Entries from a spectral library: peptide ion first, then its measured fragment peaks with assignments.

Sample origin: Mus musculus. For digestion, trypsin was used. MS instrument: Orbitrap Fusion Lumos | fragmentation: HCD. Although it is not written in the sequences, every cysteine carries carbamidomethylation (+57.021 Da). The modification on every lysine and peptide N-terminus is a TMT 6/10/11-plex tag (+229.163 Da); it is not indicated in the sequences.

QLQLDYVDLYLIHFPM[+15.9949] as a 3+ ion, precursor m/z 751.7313
120.081	4	immonium F
136.076	41	immonium Y
166.053	4	y1
178.203	17	?
199.108	3	y2-CH4SO
201.123	4	int LD-CO
229.118	6	int LD
230.170	8	cleaved tag
235.144	4	?
249.160	3	int LY-CO
251.103	4	?
251.150	5	int IH
257.140	6	int HF-CO
263.106	27	y2
277.155	3	int LY
285.135	10	int HF
300.189	5	?
330.234	3	a1
346.177	2	y3-CH4SO
358.229	16	b1
364.234	8	int LIH
376.276	9	?
378.166	5	int DYV
392.182	7	int LDY
398.219	10	int IHF
410.175	9	y3
443.319	2	a2
471.313	20	b2
473.329	7	?
483.308	2	?
488.340	6	?
489.360	3	?
499.303	2	?
505.266	7	int DLYL
511.303	3	int LIHF
527.298	5	int YLIH
545.790	4	?
547.233	6	y4
571.376	3	a3
599.372	39	b3
646.371	4	?
660.318	3	y5
674.366	7	?
687.388	3	?
709.399	4	y6-CH4SO
712.456	13	b4
755.409	6	?
755.497	2	?
758.425	2	?
766.918	3	?
773.402	3	y6
787.446	3	?
810.456	4	b5-NH3
826.480	3	?
827.483	100	b5
874.482	2	?
902.477	6	?
936.463	3	y7
962.551	7	a6
990.546	28	b6
1002.493	6	?
1089.615	4	b7
1204.641	34	b8
1317.725	5	b9
Match probability: 0.98